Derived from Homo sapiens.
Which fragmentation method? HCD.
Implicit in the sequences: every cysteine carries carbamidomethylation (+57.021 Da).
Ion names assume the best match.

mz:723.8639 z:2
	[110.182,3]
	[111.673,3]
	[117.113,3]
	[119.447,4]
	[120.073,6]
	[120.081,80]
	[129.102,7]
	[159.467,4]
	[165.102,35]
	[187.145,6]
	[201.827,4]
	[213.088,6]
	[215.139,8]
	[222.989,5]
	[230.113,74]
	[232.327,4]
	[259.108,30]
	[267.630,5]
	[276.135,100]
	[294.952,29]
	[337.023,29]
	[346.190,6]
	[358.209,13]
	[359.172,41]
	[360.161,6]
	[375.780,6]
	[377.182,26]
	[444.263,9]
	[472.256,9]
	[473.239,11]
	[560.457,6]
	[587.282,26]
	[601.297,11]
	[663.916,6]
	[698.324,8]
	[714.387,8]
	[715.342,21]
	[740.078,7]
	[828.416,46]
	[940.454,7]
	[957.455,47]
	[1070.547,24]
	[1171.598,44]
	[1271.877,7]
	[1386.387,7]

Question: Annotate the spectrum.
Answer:
y2 +PN 230.113
y3 +K 358.209
y4 +D 473.239
y5 +N 587.282
y6 +Q 715.342
y7 +L 828.416
y8 +E 957.455
y9 +I 1070.547
y10 +T 1171.598
b2 +FQ 276.135
b3 +T 377.182
y2-NH3 213.088
b2-NH3 259.108
b3-H2O 359.172
b3-NH3 360.161
b4-H2O 472.256
b5-H2O 601.297
b6-H2O 714.387
TI-CO internal 187.145
TI internal 215.139
immonium F 120.081

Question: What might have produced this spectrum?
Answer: FQTIELQNDKPN
Confidence: 99%

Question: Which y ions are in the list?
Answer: y2, y3, y4, y5, y6, y7, y8, y9 and y10.